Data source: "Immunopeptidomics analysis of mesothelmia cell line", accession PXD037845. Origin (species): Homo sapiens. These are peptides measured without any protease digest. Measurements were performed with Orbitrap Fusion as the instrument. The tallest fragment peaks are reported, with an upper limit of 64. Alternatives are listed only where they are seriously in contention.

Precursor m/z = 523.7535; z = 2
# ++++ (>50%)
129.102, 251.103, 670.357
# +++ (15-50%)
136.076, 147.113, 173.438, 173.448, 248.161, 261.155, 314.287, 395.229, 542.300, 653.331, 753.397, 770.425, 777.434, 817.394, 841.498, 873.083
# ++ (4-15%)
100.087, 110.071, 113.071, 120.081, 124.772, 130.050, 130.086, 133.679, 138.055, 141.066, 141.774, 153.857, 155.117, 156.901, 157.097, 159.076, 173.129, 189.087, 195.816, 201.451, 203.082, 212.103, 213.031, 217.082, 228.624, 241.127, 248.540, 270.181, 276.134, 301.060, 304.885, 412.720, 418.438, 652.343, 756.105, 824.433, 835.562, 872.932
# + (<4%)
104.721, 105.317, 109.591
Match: ASAM(+15.99)QFFTK - firm
PTMs: oxidation on M4; Chemical formula: C47H71N11O14S; Theoretical neutral mass: 1045.4903 Da; Explained intensity: 43%; Bond coverage: 7 of 8; Source protein: GTP cyclohydrolase 1 (GCH1, P30793); Residues: 99-107; Species: Homo sapiens; Precursor neutral mass: 1045.492 Da; Order not fixed by the main ion series: A1-S2
Assignments: 147.113: y1 | 248.161: y2 | 395.229: y3 | 542.300: y4 | 670.357: y5 | 817.394: y6 | 159.076: b2 | 129.102: y1-H2O | 130.086: y1-NH3 | 652.343: y5-H2O | 653.331: y5-NH3 | 753.397: y6-CH4SO | 824.433: y7-CH4SO | 141.066: b2-H2O | 212.103: b3-H2O | 120.081: immonium F